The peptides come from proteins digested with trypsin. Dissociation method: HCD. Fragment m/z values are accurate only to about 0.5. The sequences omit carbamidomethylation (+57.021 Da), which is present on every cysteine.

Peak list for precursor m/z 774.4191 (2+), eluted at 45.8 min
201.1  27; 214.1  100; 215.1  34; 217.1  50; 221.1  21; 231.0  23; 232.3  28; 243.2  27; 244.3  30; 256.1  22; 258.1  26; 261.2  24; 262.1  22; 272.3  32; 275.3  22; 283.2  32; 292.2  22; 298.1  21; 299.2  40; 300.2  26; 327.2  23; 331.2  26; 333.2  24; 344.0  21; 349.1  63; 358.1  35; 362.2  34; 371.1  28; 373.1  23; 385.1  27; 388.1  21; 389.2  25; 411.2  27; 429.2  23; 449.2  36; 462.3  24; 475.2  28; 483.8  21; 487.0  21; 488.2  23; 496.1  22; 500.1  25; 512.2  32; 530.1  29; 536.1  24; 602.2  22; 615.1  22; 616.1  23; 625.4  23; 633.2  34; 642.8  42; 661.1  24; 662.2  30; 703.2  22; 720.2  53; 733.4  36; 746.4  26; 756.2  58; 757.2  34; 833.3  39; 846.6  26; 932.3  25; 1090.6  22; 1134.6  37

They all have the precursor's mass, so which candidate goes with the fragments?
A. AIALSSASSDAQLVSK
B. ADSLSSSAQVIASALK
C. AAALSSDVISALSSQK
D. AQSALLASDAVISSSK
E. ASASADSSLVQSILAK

C: AAALSSDVISALSSQK. Matched b and y ions: 2 for A, 2 for B, 12 for C, 1 for D and 3 for E.

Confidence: 0.99
Labelled peaks: b3 at 214.1; a4 at 299.2; b4 at 327.2; y3 at 362.2; y4 at 449.2; b7 at 616.1; y6 at 633.2; y7 at 720.2; y8 at 833.3; y11 at 1134.6